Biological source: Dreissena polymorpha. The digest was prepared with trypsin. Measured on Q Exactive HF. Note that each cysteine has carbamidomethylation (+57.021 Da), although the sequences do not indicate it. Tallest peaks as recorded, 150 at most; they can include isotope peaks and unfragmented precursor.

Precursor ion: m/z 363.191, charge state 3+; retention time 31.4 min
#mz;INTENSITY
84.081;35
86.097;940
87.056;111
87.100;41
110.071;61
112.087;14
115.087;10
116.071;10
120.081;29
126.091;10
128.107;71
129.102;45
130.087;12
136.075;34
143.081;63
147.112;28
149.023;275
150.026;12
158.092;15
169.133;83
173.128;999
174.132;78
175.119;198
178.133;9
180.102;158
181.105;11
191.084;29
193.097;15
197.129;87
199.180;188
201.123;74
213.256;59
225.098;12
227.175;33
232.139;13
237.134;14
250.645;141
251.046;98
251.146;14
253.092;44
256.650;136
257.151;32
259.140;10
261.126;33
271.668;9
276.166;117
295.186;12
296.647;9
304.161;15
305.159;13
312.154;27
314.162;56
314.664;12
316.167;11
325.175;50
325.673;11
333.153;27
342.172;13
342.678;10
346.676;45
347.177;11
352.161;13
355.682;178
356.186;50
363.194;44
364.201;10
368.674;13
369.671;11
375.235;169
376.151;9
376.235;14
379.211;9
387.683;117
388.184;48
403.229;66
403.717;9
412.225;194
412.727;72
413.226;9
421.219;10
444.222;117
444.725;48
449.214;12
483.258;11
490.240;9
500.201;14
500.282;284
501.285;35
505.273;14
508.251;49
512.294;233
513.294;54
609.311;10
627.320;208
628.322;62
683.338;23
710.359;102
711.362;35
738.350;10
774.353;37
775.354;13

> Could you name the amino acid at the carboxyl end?
R, arginine.

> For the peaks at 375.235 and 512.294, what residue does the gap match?
Gap of 137.059 observed, consistent with residue mass 137.059 for histidine (H).

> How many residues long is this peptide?
9 amino acid residues.

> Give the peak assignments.
- 86.097: immonium L/I
- 87.100: immonium L/I+i
- 110.071: immonium H
- 112.087: immonium R-NH3
- 158.092: y1-NH3
- 173.128: a2
- 174.132: a2+i
- 175.119: y1
- 199.180: int. LL-CO
- 201.123: b2
- 225.098: int. DH-CO
- 227.175: int. LL
- 237.134: int. HV
- 253.092: int. DH
- 256.650: y4^2
- 257.151: y4^2+i
- 259.140: y2-NH3
- 261.126: int. LM(+15.99)
- 276.166: y2
- 305.159: y5-H2O^2
- 314.162: y5^2
- 314.664: y5^2+i
- 352.161: int. DHV
- 355.682: y6-CH4SO^2
- 356.186: y6-CH4SO^2+i
- 375.235: y3
- 376.151: int. LM(+15.99)D
- 376.235: y3+i
- 387.683: y6^2
- 388.184: y6^2+i
- 412.225: y7-CH4SO^2
- 412.727: y7-CH4SO^2+i
- 413.226: y7-CH4SO^2+2i
- 444.222: y7^2
- 444.725: y7^2+i
- 512.294: y4
- 513.294: y4+i
- 609.311: y5-H2O
- 627.320: y5
- 628.322: y5+i
- 710.359: y6-CH4SO
- 711.362: y6-CH4SO+i
- 774.353: y6
- 775.354: y6+i

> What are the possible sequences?
1) SLLM(+15.99)DHVTR [very strong, 99%]